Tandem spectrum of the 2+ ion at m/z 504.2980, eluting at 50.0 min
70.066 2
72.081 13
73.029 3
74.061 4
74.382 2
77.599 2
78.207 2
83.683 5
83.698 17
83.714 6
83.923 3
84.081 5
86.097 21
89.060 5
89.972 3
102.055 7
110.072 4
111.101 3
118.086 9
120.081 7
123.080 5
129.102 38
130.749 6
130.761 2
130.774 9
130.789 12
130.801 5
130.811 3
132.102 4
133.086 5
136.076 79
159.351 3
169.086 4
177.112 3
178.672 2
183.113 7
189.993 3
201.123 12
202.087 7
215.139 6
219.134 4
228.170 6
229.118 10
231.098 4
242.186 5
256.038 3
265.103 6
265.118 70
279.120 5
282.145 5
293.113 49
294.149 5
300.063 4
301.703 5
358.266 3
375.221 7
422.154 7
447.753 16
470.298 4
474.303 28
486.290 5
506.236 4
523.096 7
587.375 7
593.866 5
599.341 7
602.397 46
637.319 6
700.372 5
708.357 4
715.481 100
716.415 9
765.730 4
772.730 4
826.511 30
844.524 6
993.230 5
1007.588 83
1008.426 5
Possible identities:
* YEIKVRSI [99%]
PTMs: none; Molecular formula: C46H78N12O13; Monoisotopic mass: 1006.5811 Da; Matched intensity: 62%; Bonds covered: 6 of 7; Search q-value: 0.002; From protein: Interleukin-7 receptor subunit alpha (IL7R, P16871); Species: Homo sapiens; Neutral mass: 1006.581 Da; Order not shown by the fragments: V5-R6
Identified fragments:
* 715.48 = y6
* 1007.59 = parent
* 136.08 = imm. Y
* 265.12 = a2
* 293.11 = b2
* 602.40 = y5
* 826.51 = y7-H2O
* 474.30 = y4
* 86.10 = imm. L/I
* 72.08 = imm. V
* 201.12 = y2-H2O
* 102.06 = imm. E
* 844.52 = y7
* 228.17 = int. KV
* 242.19 = int. IK
* 84.08 = imm. K-NH3
* 301.70 = y5²⁺
* 470.30 = int. EIKV
* 132.10 = y1
* 219.13 = y2
Probably co-isolated: YEEIVKEV/2 at m/z 504.77, with y1 118.09, y3 375.22, b3 422.15, y5 587.38, y6 716.42

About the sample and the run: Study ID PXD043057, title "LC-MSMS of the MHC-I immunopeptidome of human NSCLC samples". Taxonomy: Homo sapiens. Recorded for this sample: material: lung tumor tissue; clinical group: non-small cell lung carcinoma; extract: MHC class I immunoprecipitation (W6/32), eluted peptides. No protease was used to prepare these peptides. Instrument = orbitrap.